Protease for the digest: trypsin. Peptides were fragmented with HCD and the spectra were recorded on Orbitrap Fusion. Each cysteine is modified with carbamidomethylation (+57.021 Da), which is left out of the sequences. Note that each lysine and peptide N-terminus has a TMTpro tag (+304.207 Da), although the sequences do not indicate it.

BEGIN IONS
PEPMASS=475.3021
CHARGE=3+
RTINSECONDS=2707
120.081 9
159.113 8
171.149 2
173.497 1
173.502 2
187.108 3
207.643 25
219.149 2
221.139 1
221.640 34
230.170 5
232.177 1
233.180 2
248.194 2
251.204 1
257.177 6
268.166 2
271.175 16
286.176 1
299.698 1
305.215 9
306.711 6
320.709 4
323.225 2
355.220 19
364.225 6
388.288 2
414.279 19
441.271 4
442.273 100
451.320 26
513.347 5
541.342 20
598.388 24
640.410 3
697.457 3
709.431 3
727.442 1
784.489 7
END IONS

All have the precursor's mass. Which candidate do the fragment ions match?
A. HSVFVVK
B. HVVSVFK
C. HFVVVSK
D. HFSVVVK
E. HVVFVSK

Candidate B. Matched fragment ions of the b and y series: 3 for A, 13 for B, 3 for C, 3 for D and 8 for E.

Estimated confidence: 0.99
Annotated peaks: 451.320 [y1]; 598.388 [y2]; 299.698 [y2²⁺]; 697.457 [y3]; 784.489 [y4]; 442.273 [b1]; 221.640 [b1²⁺]; 541.342 [b2]; 271.175 [b2²⁺]; 640.410 [b3]; 320.709 [b3²⁺]; 727.442 [b4]; 364.225 [b4²⁺]; 709.431 [b4-H2O]; 355.220 [b4-H2O²⁺]; 414.279 [a1]; 513.347 [a2]; 159.113 [internal VS-CO]; 187.108 [internal VS]; 268.166 [internal VVS-H2O]; 286.176 [internal VVS]; 120.081 [immonium F]; 305.215 [intact tag]